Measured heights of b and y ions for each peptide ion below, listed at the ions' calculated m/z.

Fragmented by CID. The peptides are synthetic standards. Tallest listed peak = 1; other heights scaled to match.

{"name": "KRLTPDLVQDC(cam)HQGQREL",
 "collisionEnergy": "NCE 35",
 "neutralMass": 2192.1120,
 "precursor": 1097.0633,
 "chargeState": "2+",
 "ions": {"398.287": [0.013, "b3"], "417.246": [0.011, "y3"], "499.335": [0.018, "b4"], "526.317": [0.002, "b9(2+)"], "545.304": [0.011, "y4"], "571.754": [0.006, "y9(2+)"], "596.388": [0.003, "b5"], "602.326": [0.030, "y5"], "663.845": [0.001, "b11(2+)"], "711.415": [0.527, "b6"], "730.384": [0.024, "y6"], "732.375": [0.006, "b12(2+)"], "796.404": [0.017, "b13(2+)"], "799.373": [0.005, "y13(2+)"], "824.499": [0.019, "b7"], "847.899": [0.003, "y14(2+)"], "867.443": [0.061, "y7"], "888.944": [0.009, "b15(2+)"], "898.423": [0.013, "y15(2+)"], "923.567": [0.034, "b8"], "954.965": [0.016, "y16(2+)"], "966.995": [0.111, "b16(2+)"], "1027.474": [1.000, "y8"], "1031.516": [0.226, "b17(2+)"], "1033.016": [0.152, "y17(2+)"], "1051.626": [0.187, "b9"], "1142.501": [0.037, "y9"], "1166.653": [0.849, "b10"], "1270.559": [0.027, "y10"], "1326.683": [0.010, "b11"], "1369.628": [0.062, "y11"], "1463.742": [0.011, "b12"], "1482.712": [0.628, "y12"], "1591.801": [0.017, "b13"], "1597.739": [0.007, "y13"], "1648.822": [0.014, "b14"], "1694.792": [0.047, "y14"], "1776.881": [0.006, "b15"], "1795.839": [0.019, "y15"], "1908.923": [0.036, "y16"], "1932.982": [0.003, "b16"]}}

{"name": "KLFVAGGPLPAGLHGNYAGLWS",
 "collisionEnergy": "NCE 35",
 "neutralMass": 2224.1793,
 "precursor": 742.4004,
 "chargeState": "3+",
 "ions": {"242.186": [0.004, "b2"], "280.184": [0.001, "b5(2+)"], "292.129": [0.070, "y2"], "337.205": [0.001, "b7(2+)"], "389.255": [0.008, "b3"], "405.213": [0.004, "y3"], "442.274": [0.002, "b9(2+)"], "462.235": [0.009, "y4"], "488.323": [0.008, "b4"], "526.319": [0.007, "b11(2+)"], "533.272": [0.021, "y5"], "554.829": [0.005, "b12(2+)"], "559.275": [0.012, "y10(2+)"], "559.360": [0.012, "b5"], "611.371": [0.014, "b13(2+)"], "616.382": [0.014, "b6"], "623.304": [0.007, "y12(2+)"], "671.831": [0.016, "y13(2+)"], "673.403": [0.012, "b7"], "679.901": [0.024, "b14(2+)"], "696.335": [0.015, "y6"], "728.373": [0.025, "y14(2+)"], "765.433": [0.034, "b16(2+)"], "770.456": [0.005, "b8"], "805.410": [0.006, "y16(2+)"], "810.378": [0.005, "y7"], "833.920": [0.004, "y17(2+)"], "846.965": [0.142, "b17(2+)"], "867.400": [0.007, "y8"], "869.439": [0.006, "y18(2+)"], "882.483": [0.152, "b18(2+)"], "883.540": [0.040, "b9"], "910.994": [0.218, "b19(2+)"], "967.536": [1.000, "b20(2+)"], "980.593": [0.004, "b10"], "992.507": [0.008, "y20(2+)"], "1004.458": [0.020, "y9"], "1049.049": [0.013, "y21(2+)"], "1051.630": [0.008, "b11"], "1060.576": [0.043, "b21(2+)"], "1108.651": [0.004, "b12"], "1117.542": [0.002, "y10"], "1174.564": [0.003, "y11"], "1221.735": [0.002, "b13"], "1245.601": [0.001, "y12"], "1342.654": [0.002, "y13"], "1358.794": [0.001, "b14"], "1692.922": [0.001, "b17"], "1763.959": [0.001, "b18"]}}

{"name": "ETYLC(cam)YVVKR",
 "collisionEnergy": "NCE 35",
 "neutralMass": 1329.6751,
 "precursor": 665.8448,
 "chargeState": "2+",
 "ions": {"231.098": [0.018, "b2"], "303.214": [0.116, "y2"], "394.161": [0.087, "b3"], "402.282": [0.232, "y3"], "412.726": [0.093, "y6(2+)"], "469.268": [0.159, "y7(2+)"], "501.351": [0.224, "y4"], "507.245": [0.036, "b4"], "550.800": [0.713, "y8(2+)"], "578.789": [0.002, "b9(2+)"], "601.324": [0.404, "y9(2+)"], "824.445": [1.000, "y6"], "830.339": [0.024, "b6"], "929.407": [0.040, "b7"], "937.529": [0.413, "y7"], "1028.476": [0.032, "b8"], "1100.592": [0.162, "y8"], "1156.571": [0.011, "b9"], "1201.640": [0.003, "y9"]}}

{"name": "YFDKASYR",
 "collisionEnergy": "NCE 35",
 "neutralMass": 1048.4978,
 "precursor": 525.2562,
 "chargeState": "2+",
 "ions": {"175.119": [0.027, "y1"], "248.629": [0.001, "y4(2+)"], "311.139": [0.149, "b2"], "312.677": [0.077, "y5(2+)"], "313.153": [0.077, "b5(2+)"], "338.182": [0.041, "y2"], "370.190": [0.227, "y6(2+)"], "425.214": [0.276, "y3"], "426.166": [0.250, "b3"], "438.200": [0.001, "b7(2+)"], "443.725": [0.466, "y7(2+)"], "496.251": [0.677, "y4"], "554.261": [0.052, "b4"], "624.346": [0.409, "y5"], "625.298": [0.214, "b5"], "712.330": [0.022, "b6"], "739.373": [1.000, "y6"], "875.393": [0.032, "b7"], "886.442": [0.062, "y7"]}}

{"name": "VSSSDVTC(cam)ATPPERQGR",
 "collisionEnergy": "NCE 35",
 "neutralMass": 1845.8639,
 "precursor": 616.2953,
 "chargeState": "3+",
 "ions": {"175.119": [0.001, "y1"], "187.108": [0.033, "b2"], "232.140": [0.002, "y2"], "258.654": [0.008, "y4(2+)"], "274.140": [0.002, "b3"], "323.175": [0.003, "y5(2+)"], "360.199": [0.002, "y3"], "361.172": [0.008, "b4"], "371.701": [0.004, "y6(2+)"], "420.228": [0.256, "y7(2+)"], "470.752": [0.071, "y8(2+)"], "476.199": [0.043, "b5"], "506.270": [0.056, "y9(2+)"], "516.300": [0.019, "y4"], "575.267": [0.035, "b6"], "586.285": [0.086, "y10(2+)"], "636.809": [0.299, "y11(2+)"], "645.343": [0.003, "y5"], "676.315": [0.009, "b7"], "686.344": [0.194, "y12(2+)"], "743.857": [0.165, "y13(2+)"], "744.343": [0.165, "b14(2+)"], "787.373": [0.191, "y14(2+)"], "830.889": [1.000, "y15(2+)"], "836.345": [0.017, "b8"], "836.883": [0.006, "b16(2+)"], "839.448": [0.002, "y7"], "874.405": [0.367, "y16(2+)"], "907.383": [0.009, "b9"], "940.496": [0.010, "y8"], "1008.430": [0.024, "b10"], "1105.483": [0.001, "b11"], "1331.578": [0.001, "b13"]}}

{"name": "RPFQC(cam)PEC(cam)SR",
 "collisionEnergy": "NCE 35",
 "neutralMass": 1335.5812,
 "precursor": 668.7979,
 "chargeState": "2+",
 "ions": {"254.161": [0.145, "b2"], "262.151": [0.071, "y2"], "345.163": [0.025, "b5(2+)"], "401.230": [0.084, "b3"], "422.182": [0.725, "y3"], "458.211": [0.033, "b7(2+)"], "468.687": [0.013, "y7(2+)"], "529.288": [0.274, "b4"], "538.226": [0.059, "b8(2+)"], "542.221": [0.016, "y8(2+)"], "551.224": [0.040, "y4"], "581.742": [0.070, "b9(2+)"], "590.747": [0.247, "y9(2+)"], "648.277": [0.575, "y5"], "689.319": [0.506, "b5"], "786.372": [0.032, "b6"], "808.308": [0.218, "y6"], "915.414": [1.000, "b7"], "936.366": [0.166, "y7"], "1075.445": [0.195, "b8"], "1083.435": [0.259, "y8"], "1162.477": [0.263, "b9"], "1180.487": [0.907, "y9"]}}